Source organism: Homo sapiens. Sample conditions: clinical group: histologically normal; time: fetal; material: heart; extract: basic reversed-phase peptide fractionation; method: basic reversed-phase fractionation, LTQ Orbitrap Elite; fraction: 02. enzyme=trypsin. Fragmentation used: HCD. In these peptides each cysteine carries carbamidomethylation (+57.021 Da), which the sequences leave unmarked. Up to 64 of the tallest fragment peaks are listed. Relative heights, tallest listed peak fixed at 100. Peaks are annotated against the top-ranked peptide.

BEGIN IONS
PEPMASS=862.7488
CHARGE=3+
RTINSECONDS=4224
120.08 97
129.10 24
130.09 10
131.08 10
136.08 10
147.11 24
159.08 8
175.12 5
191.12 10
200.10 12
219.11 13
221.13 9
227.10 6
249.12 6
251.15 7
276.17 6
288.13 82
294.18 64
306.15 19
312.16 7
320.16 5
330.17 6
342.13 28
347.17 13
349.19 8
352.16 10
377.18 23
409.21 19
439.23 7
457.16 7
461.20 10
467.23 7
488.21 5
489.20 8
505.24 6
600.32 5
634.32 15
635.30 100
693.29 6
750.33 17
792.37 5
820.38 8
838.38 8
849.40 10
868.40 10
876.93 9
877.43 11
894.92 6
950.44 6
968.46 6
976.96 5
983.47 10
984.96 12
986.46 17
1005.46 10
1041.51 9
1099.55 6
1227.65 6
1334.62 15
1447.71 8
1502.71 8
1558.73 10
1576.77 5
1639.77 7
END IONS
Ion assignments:
  147.11 y1 +K
  294.18 y2 +F
  409.21 y3 +N[+0.9840]
  635.30 y5 +PE
  750.33 y6 +D
  849.40 y7 +V
  986.46 y8 +H
  1099.55 y9 +L
  1227.65 y10 +K
  1502.71 y12 +CD
  1639.77 y13 +H
  820.38 y13^2
  876.93 y14^2 +L
  984.96 y16^2 +SE
  1041.51 y17^2 +L
  159.08 b2 +GT
  306.15 b3 +F
  377.18 b4 +A
  505.24 b5 +Q
  129.10 y1-H2O
  130.09 y1-NH3
  276.17 y2-H2O
  968.46 y8-H2O
  868.40 y14-NH3^2
  288.13 b3-H2O
  488.21 b5-NH3
  600.32 b6-H2O
  131.08 a2
  349.19 a4
  191.12 int FA-CO
  200.10 int AQ
  219.11 int FA
  221.13 int TF-CO
  227.10 int PE
  249.12 int TF
  251.15 int LH
  312.16 int VDP
  320.16 int TFA
  330.17 int LSE
  342.13 int DPE
  347.17 int FAQ
  352.16 int HVD
  457.16 int DPEN[+0.9840]
  467.23 int SELH
  489.20 int PEN[+0.9840]F
  120.08 imm. F
  877.43 y14^2 isotope
First choice: GTFAQLSELHCDKLHVDPEN[+0.9840]FK
Confidence: 0.99
Mods: deamidation on N20
Calculated monoisotopic mass: 2585.2220 Da
Error: +1.0 ppm
Share of listed intensity explained: 85%
Observed mass: 2585.225 Da
Order taken from the database: G1-T2, S7-E8, C11-D12, P18-E19